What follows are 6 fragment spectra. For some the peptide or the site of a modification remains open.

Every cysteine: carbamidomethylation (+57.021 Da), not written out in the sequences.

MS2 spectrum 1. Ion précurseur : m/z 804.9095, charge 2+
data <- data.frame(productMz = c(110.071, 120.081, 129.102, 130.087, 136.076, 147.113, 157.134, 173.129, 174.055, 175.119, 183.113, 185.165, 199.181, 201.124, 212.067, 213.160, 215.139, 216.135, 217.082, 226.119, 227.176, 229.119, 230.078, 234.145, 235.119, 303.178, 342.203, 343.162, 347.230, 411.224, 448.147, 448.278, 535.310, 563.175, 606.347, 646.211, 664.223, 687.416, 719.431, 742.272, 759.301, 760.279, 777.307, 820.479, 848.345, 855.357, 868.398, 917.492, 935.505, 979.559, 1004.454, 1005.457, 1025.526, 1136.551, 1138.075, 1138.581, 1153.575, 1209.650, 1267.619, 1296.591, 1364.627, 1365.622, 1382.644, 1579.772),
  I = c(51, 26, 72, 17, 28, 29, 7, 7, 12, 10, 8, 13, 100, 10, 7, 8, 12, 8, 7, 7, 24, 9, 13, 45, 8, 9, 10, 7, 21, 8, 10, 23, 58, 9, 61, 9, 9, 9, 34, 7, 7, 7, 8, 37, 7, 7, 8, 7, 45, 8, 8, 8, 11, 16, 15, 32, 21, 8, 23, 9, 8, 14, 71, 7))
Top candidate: no reliable match

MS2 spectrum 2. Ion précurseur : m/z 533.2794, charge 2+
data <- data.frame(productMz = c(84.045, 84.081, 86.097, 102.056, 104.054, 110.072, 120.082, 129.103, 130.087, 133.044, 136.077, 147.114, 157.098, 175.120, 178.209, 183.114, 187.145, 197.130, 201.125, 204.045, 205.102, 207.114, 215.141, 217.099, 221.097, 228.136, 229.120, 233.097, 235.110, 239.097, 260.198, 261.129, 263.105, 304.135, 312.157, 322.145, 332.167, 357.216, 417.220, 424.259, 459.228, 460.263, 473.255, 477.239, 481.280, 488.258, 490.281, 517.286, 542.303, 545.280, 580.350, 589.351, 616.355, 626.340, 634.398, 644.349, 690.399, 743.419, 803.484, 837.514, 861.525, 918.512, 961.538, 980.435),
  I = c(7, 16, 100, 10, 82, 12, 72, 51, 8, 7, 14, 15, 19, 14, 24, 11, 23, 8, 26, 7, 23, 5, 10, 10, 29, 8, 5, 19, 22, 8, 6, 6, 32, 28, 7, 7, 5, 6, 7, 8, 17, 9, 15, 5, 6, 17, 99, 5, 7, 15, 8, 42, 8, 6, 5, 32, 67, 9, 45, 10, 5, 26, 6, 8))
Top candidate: GVM[+15.9949]LAGVVTMA selected as M+1, 99%
Share of listed intensity explained: 37%
Order not shown by the fragments: G1-V2, M10-A11
Marked peaks: 86.097 (imm(L/I)), 104.054 (imm(M)), 129.103 (a2), 644.349 (b7), 221.097 (y2), 304.135 (b3), 157.098 (b2), 488.258 (b5), 545.280 (b6), 460.263 (a5), 743.419 (b8), 616.355 (a7), 580.350 (b7-CH4SO), 228.136 (internal AGV), 424.259 (b5-CH4SO), 322.145 (y3), 417.220 (b4), 357.216 (internal GVVT), 481.280 (b6-CH4SO), 626.340 (b7-H2O), 332.167 (internal M[+15.9949]LA), 517.286 (a6)

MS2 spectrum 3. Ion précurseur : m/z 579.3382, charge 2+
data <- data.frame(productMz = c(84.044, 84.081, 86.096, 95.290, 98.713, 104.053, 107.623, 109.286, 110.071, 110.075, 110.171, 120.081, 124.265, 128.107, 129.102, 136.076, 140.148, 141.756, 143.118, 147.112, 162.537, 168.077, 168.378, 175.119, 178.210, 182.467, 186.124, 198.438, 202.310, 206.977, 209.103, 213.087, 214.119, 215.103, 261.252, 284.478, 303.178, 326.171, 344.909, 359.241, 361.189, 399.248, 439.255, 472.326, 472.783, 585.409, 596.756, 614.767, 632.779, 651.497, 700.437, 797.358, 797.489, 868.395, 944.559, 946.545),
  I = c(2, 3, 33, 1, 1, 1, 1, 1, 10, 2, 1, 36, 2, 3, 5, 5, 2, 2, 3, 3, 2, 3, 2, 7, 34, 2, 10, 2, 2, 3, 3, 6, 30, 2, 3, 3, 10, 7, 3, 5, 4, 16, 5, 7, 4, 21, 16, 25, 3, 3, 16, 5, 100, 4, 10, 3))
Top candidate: [+42.0106]-GIFPDLIIAR selected as M+1, 90%
Share of listed intensity explained: 54%
Order not shown by the fragments: G1-I2, I8-A9
Marked peaks: 797.489 (y7), 120.081 (imm(F)), 86.096 (imm(L/I)), 585.409 (y5), 700.437 (y6), 399.248 (y7++), 944.559 (y8), 175.119 (y1), 472.326 (y4), 326.171 (internal PDL), 213.087 (internal PD), 359.241 (y3), 439.255 (internal PDLI), 472.783 (y8++)

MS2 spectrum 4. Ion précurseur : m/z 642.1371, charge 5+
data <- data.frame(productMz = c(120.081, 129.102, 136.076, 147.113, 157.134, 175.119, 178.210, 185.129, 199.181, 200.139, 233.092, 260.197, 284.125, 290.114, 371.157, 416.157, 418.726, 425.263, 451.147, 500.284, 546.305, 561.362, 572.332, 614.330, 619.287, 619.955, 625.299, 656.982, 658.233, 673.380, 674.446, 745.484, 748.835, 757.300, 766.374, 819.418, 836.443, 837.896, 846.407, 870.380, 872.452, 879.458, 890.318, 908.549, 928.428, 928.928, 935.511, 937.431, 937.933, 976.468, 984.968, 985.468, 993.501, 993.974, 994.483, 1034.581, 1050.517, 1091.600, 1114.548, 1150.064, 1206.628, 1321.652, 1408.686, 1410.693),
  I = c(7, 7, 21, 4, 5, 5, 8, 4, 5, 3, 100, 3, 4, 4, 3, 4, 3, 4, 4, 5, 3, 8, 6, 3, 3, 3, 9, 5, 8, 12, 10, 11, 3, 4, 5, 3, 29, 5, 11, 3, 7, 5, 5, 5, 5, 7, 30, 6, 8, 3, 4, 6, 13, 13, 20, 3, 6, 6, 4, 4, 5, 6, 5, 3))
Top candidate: unidentified

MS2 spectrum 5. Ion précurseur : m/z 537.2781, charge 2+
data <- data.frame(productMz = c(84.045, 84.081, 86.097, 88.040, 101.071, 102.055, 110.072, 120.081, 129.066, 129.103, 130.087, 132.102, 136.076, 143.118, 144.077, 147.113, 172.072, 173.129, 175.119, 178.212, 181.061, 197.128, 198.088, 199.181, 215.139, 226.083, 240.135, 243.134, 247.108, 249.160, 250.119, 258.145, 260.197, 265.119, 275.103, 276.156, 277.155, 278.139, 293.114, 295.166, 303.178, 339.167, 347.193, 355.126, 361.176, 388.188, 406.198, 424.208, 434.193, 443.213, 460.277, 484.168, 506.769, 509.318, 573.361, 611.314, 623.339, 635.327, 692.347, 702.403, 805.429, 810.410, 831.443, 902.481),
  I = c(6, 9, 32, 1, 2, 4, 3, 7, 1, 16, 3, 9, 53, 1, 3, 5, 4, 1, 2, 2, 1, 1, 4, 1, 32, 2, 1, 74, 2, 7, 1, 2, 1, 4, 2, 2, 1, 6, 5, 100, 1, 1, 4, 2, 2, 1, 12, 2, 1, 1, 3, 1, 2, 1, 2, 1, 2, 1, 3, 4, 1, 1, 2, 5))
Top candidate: unassigned

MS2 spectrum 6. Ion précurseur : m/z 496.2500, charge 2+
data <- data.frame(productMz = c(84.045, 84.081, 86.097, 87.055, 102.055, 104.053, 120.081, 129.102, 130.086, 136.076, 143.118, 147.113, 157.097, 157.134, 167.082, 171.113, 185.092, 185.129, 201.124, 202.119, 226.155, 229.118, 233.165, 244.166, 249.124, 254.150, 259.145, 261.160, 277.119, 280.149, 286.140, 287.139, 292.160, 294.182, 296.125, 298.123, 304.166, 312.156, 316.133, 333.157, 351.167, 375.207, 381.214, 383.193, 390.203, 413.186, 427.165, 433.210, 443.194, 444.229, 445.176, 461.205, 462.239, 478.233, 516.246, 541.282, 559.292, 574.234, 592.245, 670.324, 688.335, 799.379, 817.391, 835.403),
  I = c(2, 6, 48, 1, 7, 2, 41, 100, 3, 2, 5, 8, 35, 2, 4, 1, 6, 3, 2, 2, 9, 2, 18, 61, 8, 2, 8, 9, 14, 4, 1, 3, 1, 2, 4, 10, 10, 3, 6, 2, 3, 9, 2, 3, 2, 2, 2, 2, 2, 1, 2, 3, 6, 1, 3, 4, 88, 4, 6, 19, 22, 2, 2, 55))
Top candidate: [+42.0106]-IFEPSMPK selected as M+1, 90%
Share of listed intensity explained: 84%
Order not shown by the fragments: none
Marked peaks: 129.102 (y1-H2O), 559.292 (y5), 244.166 (y2), 835.403 (y7), 86.097 (imm(L/I)), 120.081 (imm(F)), 157.097 (internal PS-CO), 688.335 (y6), 670.324 (y6-H2O), 277.119 (internal FE), 298.123 (internal PSM-H2O), 375.207 (y3), 226.155 (y2-H2O), 249.124 (internal FE-CO), 147.113 (y1), 102.055 (imm(E)), 462.239 (y4), 316.133 (internal PSM), 185.092 (internal PS), 84.081 (imm(K-NH3)), 280.149 (y5++), 541.282 (y5-H2O), 167.082 (internal PS-H2O), 130.086 (y1-NH3), 461.205 (internal FEPS), 104.053 (imm(M)), 84.045 (imm(E-H2O)), 445.176 (internal EPSM), 413.186 (internal PSMP), 817.391 (y7-H2O), 444.229 (y4-H2O)

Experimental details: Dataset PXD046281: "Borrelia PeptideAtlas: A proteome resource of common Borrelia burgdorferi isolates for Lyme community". The sample is from Borreliella burgdorferi.